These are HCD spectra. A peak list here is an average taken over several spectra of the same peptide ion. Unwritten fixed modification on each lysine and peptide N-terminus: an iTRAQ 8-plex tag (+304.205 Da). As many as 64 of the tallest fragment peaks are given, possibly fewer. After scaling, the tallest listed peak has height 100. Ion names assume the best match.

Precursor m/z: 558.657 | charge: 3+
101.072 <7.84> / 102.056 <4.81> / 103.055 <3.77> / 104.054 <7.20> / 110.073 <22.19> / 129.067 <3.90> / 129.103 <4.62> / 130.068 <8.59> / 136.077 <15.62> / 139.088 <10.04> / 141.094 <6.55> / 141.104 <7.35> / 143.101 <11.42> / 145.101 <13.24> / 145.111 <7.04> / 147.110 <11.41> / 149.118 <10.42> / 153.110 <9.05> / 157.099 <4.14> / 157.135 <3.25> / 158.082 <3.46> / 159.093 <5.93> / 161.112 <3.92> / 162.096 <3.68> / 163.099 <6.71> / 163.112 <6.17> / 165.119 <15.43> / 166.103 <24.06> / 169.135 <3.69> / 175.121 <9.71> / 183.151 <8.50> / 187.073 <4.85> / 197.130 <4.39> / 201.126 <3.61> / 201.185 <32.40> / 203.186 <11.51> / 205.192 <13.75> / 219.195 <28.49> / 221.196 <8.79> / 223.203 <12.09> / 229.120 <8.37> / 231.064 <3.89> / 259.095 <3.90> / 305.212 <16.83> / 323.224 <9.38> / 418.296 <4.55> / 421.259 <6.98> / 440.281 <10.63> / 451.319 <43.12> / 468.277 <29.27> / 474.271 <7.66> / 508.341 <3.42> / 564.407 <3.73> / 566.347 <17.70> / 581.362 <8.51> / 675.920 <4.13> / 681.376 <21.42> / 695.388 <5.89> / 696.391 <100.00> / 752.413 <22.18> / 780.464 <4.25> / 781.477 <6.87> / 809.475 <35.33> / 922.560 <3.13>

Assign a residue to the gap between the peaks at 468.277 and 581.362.
The two peaks differ by 113.085; this matches leucine or isoleucine (L/I), residue mass 113.084.

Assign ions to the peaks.
y1	451.319
y2	566.347
y3	681.376
y4	752.413
b1	468.277
b2	581.362
b3	696.391
b4	809.475
b5	922.560
a1	440.281
a4	781.477
int AN(deam)	187.073
int LD-CO	201.126
int LD	229.120
int N(deam)D	231.064
imm(Y)	136.077
whole tag	305.212

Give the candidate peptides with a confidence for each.
1. YLDLIAN(deam)DK - 0.99

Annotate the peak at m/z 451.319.
For m/z 451.319, the assignment is y1: the last residue (K), charge 1+.